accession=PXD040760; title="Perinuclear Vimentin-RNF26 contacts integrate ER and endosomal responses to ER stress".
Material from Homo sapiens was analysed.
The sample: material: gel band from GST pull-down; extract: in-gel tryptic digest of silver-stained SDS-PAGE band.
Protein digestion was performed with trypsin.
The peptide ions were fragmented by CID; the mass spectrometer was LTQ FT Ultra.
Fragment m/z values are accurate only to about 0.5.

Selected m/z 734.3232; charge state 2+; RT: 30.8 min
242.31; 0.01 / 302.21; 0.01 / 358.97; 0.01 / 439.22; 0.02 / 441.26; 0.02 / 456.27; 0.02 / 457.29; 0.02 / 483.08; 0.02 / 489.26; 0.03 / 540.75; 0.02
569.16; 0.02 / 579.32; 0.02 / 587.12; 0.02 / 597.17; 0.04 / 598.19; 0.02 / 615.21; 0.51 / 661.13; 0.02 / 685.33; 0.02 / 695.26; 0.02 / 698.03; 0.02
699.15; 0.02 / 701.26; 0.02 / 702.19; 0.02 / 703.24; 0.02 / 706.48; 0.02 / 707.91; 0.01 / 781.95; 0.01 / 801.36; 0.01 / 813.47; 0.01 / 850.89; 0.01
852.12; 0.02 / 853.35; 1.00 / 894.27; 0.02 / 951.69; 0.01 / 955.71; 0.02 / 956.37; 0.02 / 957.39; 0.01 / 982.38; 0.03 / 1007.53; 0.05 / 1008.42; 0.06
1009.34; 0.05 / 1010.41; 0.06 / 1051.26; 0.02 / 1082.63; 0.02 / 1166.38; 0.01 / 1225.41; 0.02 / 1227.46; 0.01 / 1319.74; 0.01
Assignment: LNEEEPPGGQDPW
Estimated probability: 0.65
Alternative assignments: another sequence or form (0.35)
Matched peaks: {"597.17": "b(5)-H2O", "615.21": "b(5)", "853.35": "y(8)", "982.38": "y(9)"}